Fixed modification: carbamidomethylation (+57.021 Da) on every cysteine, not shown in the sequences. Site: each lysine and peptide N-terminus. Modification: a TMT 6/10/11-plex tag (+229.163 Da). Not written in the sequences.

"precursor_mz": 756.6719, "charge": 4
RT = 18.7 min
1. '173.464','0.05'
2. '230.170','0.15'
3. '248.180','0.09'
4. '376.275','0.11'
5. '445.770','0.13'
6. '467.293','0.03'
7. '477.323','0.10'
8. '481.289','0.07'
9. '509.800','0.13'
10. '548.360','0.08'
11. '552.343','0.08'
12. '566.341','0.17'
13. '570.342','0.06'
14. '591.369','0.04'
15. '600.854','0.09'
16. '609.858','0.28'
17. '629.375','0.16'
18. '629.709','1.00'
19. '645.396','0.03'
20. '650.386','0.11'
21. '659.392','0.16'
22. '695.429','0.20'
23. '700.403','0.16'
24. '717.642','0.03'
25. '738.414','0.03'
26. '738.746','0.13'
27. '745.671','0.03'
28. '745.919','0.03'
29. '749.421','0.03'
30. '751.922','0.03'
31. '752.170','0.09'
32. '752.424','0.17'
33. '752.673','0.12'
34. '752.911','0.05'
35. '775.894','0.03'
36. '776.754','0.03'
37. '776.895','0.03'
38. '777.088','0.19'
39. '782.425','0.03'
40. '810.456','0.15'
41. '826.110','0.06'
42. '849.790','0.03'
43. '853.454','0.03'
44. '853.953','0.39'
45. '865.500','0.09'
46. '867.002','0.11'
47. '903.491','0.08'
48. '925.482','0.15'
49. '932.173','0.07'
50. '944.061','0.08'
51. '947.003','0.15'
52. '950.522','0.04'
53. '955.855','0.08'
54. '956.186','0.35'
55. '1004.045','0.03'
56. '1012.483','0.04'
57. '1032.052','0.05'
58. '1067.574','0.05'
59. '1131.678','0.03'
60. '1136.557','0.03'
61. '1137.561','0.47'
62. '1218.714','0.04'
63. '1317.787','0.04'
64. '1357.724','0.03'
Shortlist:
1) SKSEAGISVPKDPDDDFATK 99%
Formula: C122[13C]16H223N27[15N]4O43 | Precursor error: -1.6 ppm | Share of listed intensity explained: 77% | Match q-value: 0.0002 | Protein match: Mating factor A secretion protein STE6-like protein (CTHT_0025690, G0S617) | Position in protein: 716-735 | Measured neutral mass: 3022.658 Da | Residues whose order the peaks leave open: S1-E4, P10-K11, P13-D14
What each peak is:
1. '173.464','0.05' <?>
2. '230.170','0.15' <whole tag>
3. '248.180','0.09' <?>
4. '376.275','0.11' <y(1)>
5. '445.770','0.13' <b(4)++>
6. '467.293','0.03' <?>
7. '477.323','0.10' <y(2)>
8. '481.289','0.07' <b(5)++>
9. '509.800','0.13' <b(6)++>
10. '548.360','0.08' <y(3)>
11. '552.343','0.08' <?>
12. '566.341','0.17' <b(7)++>
13. '570.342','0.06' <int. PKD>
14. '591.369','0.04' <b(11)+++>
15. '600.854','0.09' <b(8)-H2O++>
16. '609.858','0.28' <b(8)++>
17. '629.375','0.16' <?>
18. '629.709','1.00' <b(12)+++>
19. '645.396','0.03' <?>
20. '650.386','0.11' <b(9)-H2O++>
21. '659.392','0.16' <b(9)++>
22. '695.429','0.20' <y(4)>
23. '700.403','0.16' <b(14)+++>
24. '717.642','0.03' <?>
25. '738.414','0.03' <?>
26. '738.746','0.13' <b(15)+++>
27. '745.671','0.03' <?>
28. '745.919','0.03' <?>
29. '749.421','0.03' <?>
30. '751.922','0.03' <?>
31. '752.170','0.09' <precursor-H2O++++>
32. '752.424','0.17' <precursor-H2O++++ iso1>
33. '752.673','0.12' <precursor-H2O++++ iso2>
34. '752.911','0.05' <?>
35. '775.894','0.03' <?>
36. '776.754','0.03' <?>
37. '776.895','0.03' <?>
38. '777.088','0.19' <b(16)+++>
39. '782.425','0.03' <int. PKDPD>
40. '810.456','0.15' <y(5)>
41. '826.110','0.06' <b(17)+++>
42. '849.790','0.03' <b(18)+++>
43. '853.454','0.03' <?>
44. '853.953','0.39' <y(11)++>
45. '865.500','0.09' <?>
46. '867.002','0.11' <?>
47. '903.491','0.08' <y(12)++>
48. '925.482','0.15' <y(6)>
49. '932.173','0.07' <?>
50. '944.061','0.08' <b(12)++>
51. '947.003','0.15' <y(13)++>
52. '950.522','0.04' <?>
53. '955.855','0.08' <?>
54. '956.186','0.35' <?>
55. '1004.045','0.03' <?>
56. '1012.483','0.04' <?>
57. '1032.052','0.05' <y(15)++>
58. '1067.574','0.05' <y(16)++>
59. '1131.678','0.03' <b(7)>
60. '1136.557','0.03' <?>
61. '1137.561','0.47' <y(8)>
62. '1218.714','0.04' <b(8)>
63. '1317.787','0.04' <b(9)>
64. '1357.724','0.03' <?>

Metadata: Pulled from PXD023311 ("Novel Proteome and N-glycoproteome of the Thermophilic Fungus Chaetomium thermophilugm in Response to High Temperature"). Sample organism: Thermochaetoides thermophila. Experimental condition: strain: CGMCC 3.17990; material: mycelium; medium: CCM medium; time: 3 days growth; temperature: 30, 50 and 55 °C mixed in one TMT set; fraction: 15. The sample was digested using trypsin. MS2 spectra: HCD, acquired on Q Exactive Plus.